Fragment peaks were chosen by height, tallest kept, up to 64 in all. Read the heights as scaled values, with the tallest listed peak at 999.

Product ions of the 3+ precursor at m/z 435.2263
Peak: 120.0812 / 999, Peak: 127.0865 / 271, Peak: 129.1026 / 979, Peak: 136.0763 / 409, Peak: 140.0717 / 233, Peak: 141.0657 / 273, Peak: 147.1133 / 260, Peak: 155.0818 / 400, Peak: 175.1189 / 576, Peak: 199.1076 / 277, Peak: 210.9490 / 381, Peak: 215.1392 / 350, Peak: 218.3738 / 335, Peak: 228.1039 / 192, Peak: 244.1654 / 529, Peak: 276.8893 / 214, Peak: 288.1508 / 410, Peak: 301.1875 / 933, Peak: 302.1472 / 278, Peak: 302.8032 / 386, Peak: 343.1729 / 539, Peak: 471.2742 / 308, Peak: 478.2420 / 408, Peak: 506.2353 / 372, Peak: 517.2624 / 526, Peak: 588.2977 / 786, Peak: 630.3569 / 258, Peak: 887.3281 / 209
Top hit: GERYPLASEGPK, probability 99%
Calculated mass: 1302.6568 Da | Precursor mass error: +0.2 ppm | Intensity explained: 50% | Bond coverage: 8 of 11 | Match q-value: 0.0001 | Neutral mass: 1302.657 Da | Specificity: one end was not made by the enzyme
Matched peaks: y1 = 147.1133 | y2 = 244.1654 | y3 = 301.1875 | y5 = 517.2624 | y6 = 588.2977 | b3 = 343.1729 | b4 = 506.2353 | b5++ = 302.1472 | y1-H2O = 129.1026 | a4 = 478.2420 | Imm-Y = 136.0763

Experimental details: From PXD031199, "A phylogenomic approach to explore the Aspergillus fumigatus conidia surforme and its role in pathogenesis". Recorded for this sample: material: conidial surface peptides (trypsin shaving); medium: potato dextrose agar. Digestion: trypsin. The instrument in this experiment was Q Exactive HF.